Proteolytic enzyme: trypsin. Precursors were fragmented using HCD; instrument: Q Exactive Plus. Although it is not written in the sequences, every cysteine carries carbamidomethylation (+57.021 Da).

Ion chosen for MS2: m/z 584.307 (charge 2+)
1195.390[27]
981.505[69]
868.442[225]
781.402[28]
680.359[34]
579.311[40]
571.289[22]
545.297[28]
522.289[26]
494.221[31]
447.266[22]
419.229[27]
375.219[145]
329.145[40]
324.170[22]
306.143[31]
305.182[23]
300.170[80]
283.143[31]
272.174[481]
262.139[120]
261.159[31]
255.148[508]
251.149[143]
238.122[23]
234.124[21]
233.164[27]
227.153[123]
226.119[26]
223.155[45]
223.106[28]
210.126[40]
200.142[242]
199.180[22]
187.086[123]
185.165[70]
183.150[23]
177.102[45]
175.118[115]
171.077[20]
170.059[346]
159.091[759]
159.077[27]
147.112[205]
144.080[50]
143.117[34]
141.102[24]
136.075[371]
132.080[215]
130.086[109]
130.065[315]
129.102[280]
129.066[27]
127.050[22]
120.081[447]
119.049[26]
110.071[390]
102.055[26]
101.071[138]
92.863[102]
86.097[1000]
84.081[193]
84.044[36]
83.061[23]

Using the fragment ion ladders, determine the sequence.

The precursor ion (m/z 584.307, charge 2+) has a neutral mass of 1166.599 Da.

y ions: C-terminus first, starting mass water plus a proton (19.018):
y1 147.112: +128.094 = K
y2 262.139: +115.027 = D
y3 375.219: +113.080 = L/I
y4 522.289: +147.070 = F
y5 579.311: +57.022 = G
y6 680.359: +101.048 = T
y7 781.402: +101.043 = T
y8 868.442: +87.040 = S
Spacing between the final y ion and MH+: 299.16 = a gap (could be L/I + W, in either order)

From these steps alone: (299.16 Da)STTGFLDK. I and L are not distinguished.

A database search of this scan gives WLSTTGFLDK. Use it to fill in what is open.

WL weighs 299.163, for the gap of 299.16.
The peptide's calculated mass is 1166.597 Da.

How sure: 0.99
Annotation: {"84.081": "immonium K-NH3", "86.097": "immonium L/I", "120.081": "immonium F", "129.102": "y_1-H2O", "130.086": "y_1-NH3", "147.112": "y_1", "159.077": "int. TG", "159.091": "immonium W", "233.164": "int. FL-CO", "261.159": "int. FL", "262.139": "y_2", "272.174": "a_2", "300.170": "b_2", "306.143": "int. TGF", "375.219": "y_3", "419.229": "int. TGFL", "522.289": "y_4", "571.289": "b_5-H2O", "579.311": "y_5", "680.359": "y_6", "781.402": "y_7", "868.442": "y_8"}